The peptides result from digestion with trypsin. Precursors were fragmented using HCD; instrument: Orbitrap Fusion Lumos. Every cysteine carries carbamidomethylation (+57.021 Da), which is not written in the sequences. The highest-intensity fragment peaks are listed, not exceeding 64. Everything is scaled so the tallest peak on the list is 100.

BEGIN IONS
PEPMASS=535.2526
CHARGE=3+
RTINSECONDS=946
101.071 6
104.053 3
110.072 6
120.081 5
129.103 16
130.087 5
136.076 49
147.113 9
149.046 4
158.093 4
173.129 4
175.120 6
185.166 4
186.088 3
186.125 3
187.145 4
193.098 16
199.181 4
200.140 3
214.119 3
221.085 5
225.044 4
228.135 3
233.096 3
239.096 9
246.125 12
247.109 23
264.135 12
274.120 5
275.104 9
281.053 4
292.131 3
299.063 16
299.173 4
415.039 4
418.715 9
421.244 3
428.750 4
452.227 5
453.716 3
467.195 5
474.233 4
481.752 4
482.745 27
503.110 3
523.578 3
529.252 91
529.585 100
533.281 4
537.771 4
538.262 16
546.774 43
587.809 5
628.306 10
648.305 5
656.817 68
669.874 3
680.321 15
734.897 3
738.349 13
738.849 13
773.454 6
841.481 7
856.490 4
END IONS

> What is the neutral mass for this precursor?
The value is 1602.736 Da, the product of (m/z − 1.00728) and 3.

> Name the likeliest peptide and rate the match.
1. QYGYQQRPMGYGR, 0.99

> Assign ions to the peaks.
101.071 -> a1 | 104.053 -> immonium M | 136.076 -> immonium Y | 158.093 -> y1-NH3 | 175.120 -> y1 | 264.135 -> a2 | 274.120 -> b2-H2O | 275.104 -> b2-NH3 | 292.131 -> b2 | 418.715 -> y7^2 | 452.227 -> y4 | 453.716 -> b7-H2O^2 | 474.233 -> y8-NH3^2 | 482.745 -> y8^2 | 529.252 -> parent-H2O^3 | 529.585 -> parent-H2O^3 13C | 538.262 -> y9-NH3^2 | 546.774 -> y9^2 | 628.306 -> y10^2 | 648.305 -> y11-NH3^2 | 656.817 -> y11^2 | 680.321 -> y6 | 738.349 -> y12^2 | 738.849 -> y12^2 13C

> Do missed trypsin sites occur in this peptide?
Missed cleavages: none.

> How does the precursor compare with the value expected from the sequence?
Calc. m/z 535.2527, error -0.1 ppm.

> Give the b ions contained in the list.
b2.